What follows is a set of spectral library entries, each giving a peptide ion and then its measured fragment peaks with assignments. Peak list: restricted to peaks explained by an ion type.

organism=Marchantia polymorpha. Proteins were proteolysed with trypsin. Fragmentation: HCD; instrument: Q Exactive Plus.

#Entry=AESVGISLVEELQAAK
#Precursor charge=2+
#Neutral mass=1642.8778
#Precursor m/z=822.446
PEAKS
'102.055','0.05' <immonium E>
'129.102','0.06' <y1-H2O>
'130.086','0.04' <y1-NH3>
'143.117','0.05' <int. GI-CO>
'147.112','0.10' <y1>
'159.112','0.11' <int. SV-CO>
'171.112','0.03' <int. GI>
'173.092','0.14' <a2>
'187.107','0.06' <int. SV>
'199.071','0.03' <int. ES-H2O>
'201.086','0.35' <b2>
'201.123','0.04' <y2-NH3>
'217.082','0.04' <int. ES>
'218.150','0.06' <y2>
'229.118','0.04' <int. VE>
'242.149','0.04' <int. LQ>
'244.128','0.11' <int. SVG>
'270.108','0.42' <b3-H2O>
'288.118','0.38' <b3>
'289.187','0.12' <y3>
'357.214','0.06' <int. SVGI>
'359.192','0.05' <a4>
'369.175','0.19' <b4-H2O>
'387.187','0.04' <b4>
'400.218','0.04' <y4-NH3>
'417.244','0.13' <y4>
'444.204','0.10' <b5>
'529.297','0.08' <a6>
'530.330','0.11' <y5>
'557.292','0.04' <b6>
'626.313','0.07' <b7-H2O>
'659.369','0.11' <y6>
'788.414','0.28' <y7>
'870.455','0.05' <y8-NH3>
'887.482','0.40' <y8>
'1000.565','0.24' <y9>
'1087.596','1.00' <y10>
'1200.679','0.19' <y11>
'1257.702','0.61' <y12>
'1356.775','0.06' <y13>
Probability correct: 99%